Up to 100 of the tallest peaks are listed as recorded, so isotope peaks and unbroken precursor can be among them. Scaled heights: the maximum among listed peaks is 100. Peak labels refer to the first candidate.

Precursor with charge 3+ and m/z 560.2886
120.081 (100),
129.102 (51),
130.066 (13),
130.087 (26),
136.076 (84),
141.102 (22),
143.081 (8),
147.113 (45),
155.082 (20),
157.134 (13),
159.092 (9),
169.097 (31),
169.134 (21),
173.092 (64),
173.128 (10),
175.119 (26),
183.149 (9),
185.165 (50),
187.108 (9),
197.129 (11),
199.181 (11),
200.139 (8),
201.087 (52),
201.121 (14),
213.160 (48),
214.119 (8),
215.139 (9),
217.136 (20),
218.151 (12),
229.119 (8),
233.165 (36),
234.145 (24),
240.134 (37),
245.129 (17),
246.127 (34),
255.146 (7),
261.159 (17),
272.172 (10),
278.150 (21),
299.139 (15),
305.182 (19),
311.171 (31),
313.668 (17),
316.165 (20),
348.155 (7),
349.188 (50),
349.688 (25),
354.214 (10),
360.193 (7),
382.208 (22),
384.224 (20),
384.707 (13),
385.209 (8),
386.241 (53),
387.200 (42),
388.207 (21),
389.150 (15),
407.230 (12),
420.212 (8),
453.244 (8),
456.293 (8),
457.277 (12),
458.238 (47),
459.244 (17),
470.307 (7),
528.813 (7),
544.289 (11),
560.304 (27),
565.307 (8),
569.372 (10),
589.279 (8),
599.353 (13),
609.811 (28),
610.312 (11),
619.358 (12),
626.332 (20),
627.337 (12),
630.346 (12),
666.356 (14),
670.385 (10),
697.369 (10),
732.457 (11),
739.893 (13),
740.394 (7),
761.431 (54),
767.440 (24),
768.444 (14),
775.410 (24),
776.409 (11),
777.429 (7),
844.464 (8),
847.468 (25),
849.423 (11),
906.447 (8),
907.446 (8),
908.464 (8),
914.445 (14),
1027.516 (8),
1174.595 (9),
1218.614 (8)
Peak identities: y1 +K at 147.113, y2 +S at 234.145, y3 +A at 305.182, y4 +D at 420.212, y6 +PL at 630.346, y10++ at 544.289, y11 +M at 1218.614, y11++ at 609.811, y12++ +I at 666.356, y13++ +F at 739.893, b2 +AE at 201.087, b3 +F at 348.155, y1-H2O at 129.102, y1-NH3 at 130.087, a2 at 173.092, int(VSRD) at 458.238, imm(F) at 120.081, int(VSRD) iso1 at 459.244, y11++ iso1 at 610.312, y13++ iso1 at 740.394
Likeliest peptide: AEFIMVSRDPLDASK 0.99
Modified residues: none
Elemental formula: C73H119N19O24S
Calculated monoisotopic mass: 1677.8396 Da
Mass error: +2.6 ppm
Intensity explained: 28%
Backbone bonds with an ion: 9 of 14
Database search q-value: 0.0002
Source protein: HotDog ACOT-type domain-containing protein (CELE_T07D3.9, O16725)
Position in protein: 198-212
Organism: Caenorhabditis elegans
Likely co-fragmented peptide: VLM[Oxidation]PVYLNR/2 at m/z 560.81, with y1 at 175.119, b2 at 213.160, b3 at 360.193, y4 at 565.307, y6 at 761.431, y7 at 908.464

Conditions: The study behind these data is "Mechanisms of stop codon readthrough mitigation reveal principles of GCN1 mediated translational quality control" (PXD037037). The study covers Caenorhabditis elegans and Homo sapiens. Digested with trypsin. Acquisition: HCD on Q Exactive HF.